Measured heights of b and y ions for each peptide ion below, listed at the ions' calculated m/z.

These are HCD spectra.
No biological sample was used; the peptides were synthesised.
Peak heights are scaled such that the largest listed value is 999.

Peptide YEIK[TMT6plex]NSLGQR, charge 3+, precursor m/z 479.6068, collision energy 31
175.119 586 y1
293.113 603 b2
303.178 52 y2
360.199 362 y3
382.231 69 b4++
439.253 34 b5++
473.283 413 y4
516.312 758 y7++
539.311 52 b7++
560.315 379 y5
572.854 999 y8++
637.375 310 y9++
674.358 431 y6

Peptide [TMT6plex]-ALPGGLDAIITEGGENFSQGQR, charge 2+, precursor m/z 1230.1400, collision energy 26
175.119 60 y1
301.207 240 b1
360.199 40 y3
414.291 999 b2
488.258 20 y4
511.344 20 b3
568.366 40 b4
575.290 50 y5
625.387 30 b5
722.358 30 y6
738.471 90 b6
836.401 80 y7
853.498 430 b7
924.535 70 b8
1022.465 20 y9
1023.498 230 y20++
1037.619 140 b9
1079.486 170 y10
1080.040 80 y21++
1150.703 120 b10
1251.751 40 b11
1309.577 130 y12
1380.794 70 b12
1422.661 100 y13
1535.745 30 y14
1606.782 120 y15
1623.879 10 b15
1721.809 10 y16

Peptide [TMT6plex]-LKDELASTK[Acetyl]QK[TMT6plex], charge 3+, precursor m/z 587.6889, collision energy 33
293.692 30 b3++
337.724 190 y3++
358.213 90 b4++
376.276 779 y1
388.247 90 y4++
414.755 80 b5++
431.763 50 y5++
450.274 30 b6++
467.282 10 y6++
471.349 110 b2
493.790 20 b7++
504.334 999 y2
586.376 150 b3
674.440 370 y3
715.419 270 b4
775.488 190 y4
828.503 190 b5
862.520 250 y5
899.540 240 b6
933.557 120 y6
986.572 60 b7
1087.620 70 b8

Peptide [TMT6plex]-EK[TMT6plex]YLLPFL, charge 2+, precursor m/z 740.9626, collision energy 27
279.170 40 y2
359.213 20 b1
376.223 440 y3
489.307 50 y4
496.813 140 b4++
553.355 999 b5++
601.881 90 b6++
602.391 40 y5
675.415 270 b7++
992.618 40 b4
1105.702 210 b5

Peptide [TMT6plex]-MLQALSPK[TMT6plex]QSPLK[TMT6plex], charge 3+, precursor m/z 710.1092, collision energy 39
361.211 999 b1
376.276 774 y1
474.295 524 b2
489.360 100 y2
579.884 50 y6++
586.413 774 y3
602.353 649 b3
628.411 674 y7++
664.412 200 b8++
671.927 375 y8++
728.469 250 y9++
763.987 150 y10++
771.958 150 b10++
786.474 375 b5
801.503 150 y5
828.016 125 y11++
873.507 350 b6
877.026 50 b12++
884.558 100 y12++
1255.814 100 y7
1342.846 50 y8

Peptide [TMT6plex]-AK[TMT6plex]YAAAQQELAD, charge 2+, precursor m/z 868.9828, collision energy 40
134.045 60 y1
205.082 160 y2
301.207 140 b1
318.166 20 y3
517.824 719 b6++
581.853 999 b7++
645.882 589 b8++
658.465 190 b2
710.403 280 b9++
766.945 20 b10++
821.529 130 b3
892.566 190 b4
963.603 220 b5
1034.640 170 b6
1162.698 120 b7
1290.757 20 b8

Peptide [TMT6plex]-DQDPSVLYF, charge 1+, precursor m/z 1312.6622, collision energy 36
345.197 230 b1
473.256 150 b2
588.283 999 b3
685.335 50 b4
772.367 240 b5
871.436 130 b6
984.520 50 b7

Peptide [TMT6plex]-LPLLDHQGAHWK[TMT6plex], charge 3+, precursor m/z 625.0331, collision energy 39
343.254 899 b1
350.211 260 y3++
376.276 969 y1
385.729 30 y4++
414.240 60 y5++
440.307 40 b2
459.784 240 b6++
478.269 60 y6++
523.813 220 b7++
546.799 300 y7++
552.324 310 b8++
553.391 230 b3
562.355 999 y2
587.843 120 b9++
604.312 60 y8++
656.372 30 b10++
660.854 50 y9++
666.475 130 b4
699.414 370 y3
717.396 30 y10++
765.923 240 y11++
770.451 100 y4
781.502 879 b5
827.473 440 y5
918.561 120 b6
955.531 80 y6
1103.641 50 b8
1207.617 30 y8

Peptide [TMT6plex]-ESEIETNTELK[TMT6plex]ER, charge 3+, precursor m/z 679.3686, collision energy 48
175.119 500 y1
304.162 70 y2
331.213 280 y3++
359.213 380 b1
387.755 50 y4++
446.245 290 b2
502.801 20 y6++
575.287 999 b3
610.346 20 y8++
661.419 40 y3
674.867 10 y9++
688.371 270 b4
731.409 20 y10++
774.503 60 y4
817.414 190 b5
903.546 20 y5
918.462 50 b6
1032.505 20 b7
1118.637 20 y7
1219.684 30 y8
1348.727 20 y9
1461.811 10 y10

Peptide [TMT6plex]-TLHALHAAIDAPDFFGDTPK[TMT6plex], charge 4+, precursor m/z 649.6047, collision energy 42
237.168 210 y2++
287.692 10 y3++
291.184 70 b3++
326.703 110 b4++
331.218 50 b1
345.205 20 y4++
376.276 519 y1
383.245 40 b5++
424.914 20 b10+++
444.302 80 b2
451.774 410 b6++
473.328 999 y2
487.293 539 b7++
522.811 539 b8++
574.376 120 y3
579.353 90 b9++
581.361 130 b3
636.867 420 b10++
652.398 230 b4
672.385 160 b11++
689.403 50 y4
746.425 130 y5
765.482 280 b5
778.425 60 b13++
902.541 60 b6
973.578 30 b7

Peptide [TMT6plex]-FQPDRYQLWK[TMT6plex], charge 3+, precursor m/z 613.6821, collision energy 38
376.276 659 y1
377.239 415 b1
437.243 264 b5++
505.297 735 b2
518.774 19 b6++
561.835 622 y6++
562.355 999 y2
582.804 151 b7++
619.348 19 y7++
639.346 75 b8++
667.875 226 y8++
675.439 302 y3
717.377 264 b4
731.904 151 y9++
732.385 151 b9++
803.498 94 y4
966.561 94 y5

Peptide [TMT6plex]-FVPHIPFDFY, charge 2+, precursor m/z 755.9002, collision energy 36
182.081 20 y1
329.150 60 y2
377.239 240 b1
412.255 50 b5++
460.781 10 b6++
476.307 999 b2
573.360 150 b3
591.829 50 b8++
688.298 120 y5
710.419 869 b4
801.382 10 y6
823.503 200 b5

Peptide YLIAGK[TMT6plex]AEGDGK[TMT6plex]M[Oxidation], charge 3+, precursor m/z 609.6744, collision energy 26
166.053 116 y1
277.155 767 b2
348.183 93 y4++
376.694 93 y5++
390.239 209 b3
438.281 70 b6++
461.276 70 b4
473.800 46 b7++
518.297 46 b5
523.311 23 y2
538.321 93 b8++
580.333 139 y3
655.363 93 y8++
683.874 813 y9++
695.360 93 y4
719.392 999 y10++
752.381 325 y5
775.934 651 y11++
831.485 46 b12++
832.476 46 y12++
881.424 93 y6
952.461 70 y7

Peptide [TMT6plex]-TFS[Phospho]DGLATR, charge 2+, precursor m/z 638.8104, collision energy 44
175.119 999 y1
276.167 110 y2
331.218 320 b1
347.204 90 y3
460.288 30 y4
478.286 80 b2
517.309 889 y5
632.336 60 y6